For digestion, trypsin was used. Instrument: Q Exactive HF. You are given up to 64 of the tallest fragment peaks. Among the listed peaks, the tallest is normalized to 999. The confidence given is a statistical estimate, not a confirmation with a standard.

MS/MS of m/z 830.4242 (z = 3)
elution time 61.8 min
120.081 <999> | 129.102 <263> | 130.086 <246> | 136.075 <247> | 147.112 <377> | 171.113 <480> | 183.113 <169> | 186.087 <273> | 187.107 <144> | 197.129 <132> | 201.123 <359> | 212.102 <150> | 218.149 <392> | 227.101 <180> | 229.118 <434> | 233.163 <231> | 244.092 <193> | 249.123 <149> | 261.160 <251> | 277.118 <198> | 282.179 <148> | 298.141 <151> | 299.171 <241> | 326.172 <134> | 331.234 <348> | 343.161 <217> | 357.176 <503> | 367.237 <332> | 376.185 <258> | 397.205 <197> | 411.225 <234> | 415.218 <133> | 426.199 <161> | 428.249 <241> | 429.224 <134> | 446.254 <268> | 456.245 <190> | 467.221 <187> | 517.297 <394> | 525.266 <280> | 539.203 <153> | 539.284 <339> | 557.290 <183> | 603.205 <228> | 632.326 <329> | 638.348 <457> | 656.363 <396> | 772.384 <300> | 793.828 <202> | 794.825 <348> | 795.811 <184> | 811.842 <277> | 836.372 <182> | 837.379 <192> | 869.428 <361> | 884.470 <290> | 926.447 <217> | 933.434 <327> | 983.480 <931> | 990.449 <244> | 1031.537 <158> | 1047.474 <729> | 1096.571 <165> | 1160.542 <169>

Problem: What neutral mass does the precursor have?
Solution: First m/z − 1.00728, then × 3: 2488.251 Da.

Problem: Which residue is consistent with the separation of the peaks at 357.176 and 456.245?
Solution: With a residue mass of 99.068, valine (V) matches the gap of 99.069.

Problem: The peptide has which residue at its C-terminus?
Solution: The residue is lysine (K).

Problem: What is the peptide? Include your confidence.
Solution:
  LGADVTVVEFLGQIGGPGM[Oxidation]DADIAK, 0.99

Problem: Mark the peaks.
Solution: 120.081 imm F, 129.102 y1-H2O, 130.086 y1-NH3, 147.112 y1, 171.113 b2, 186.087 internal GQ, 201.123 y2-NH3, 212.102 internal GGP, 218.149 y2, 229.118 internal VE, 233.163 internal FL-CO, 244.092 internal GAD, 249.123 internal EF-CO, 261.160 internal FL, 277.118 internal EF, 299.171 internal LGQ, 331.234 y3, 343.161 internal GADV, 357.176 b4, 376.185 internal VEF, 415.218 internal DVTV, 428.249 y4-H2O, 446.254 y4, 456.245 b5, 467.221 y9^2, 517.297 y5, 539.284 b6-H2O, 557.290 b6, 603.205 internal PGM[Oxidation]DAD, 632.326 y6, 638.348 b7-H2O, 656.363 b7, 772.384 y8-CH4SO, 836.372 y8, 837.379 y8+i, 869.428 y9-CH4SO, 884.470 b9, 933.434 y9, 983.480 y11-CH4SO, 990.449 y10, 1031.537 b10, 1047.474 y11

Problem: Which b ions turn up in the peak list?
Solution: b2, b4, b5, b6, b7, b9 and b10.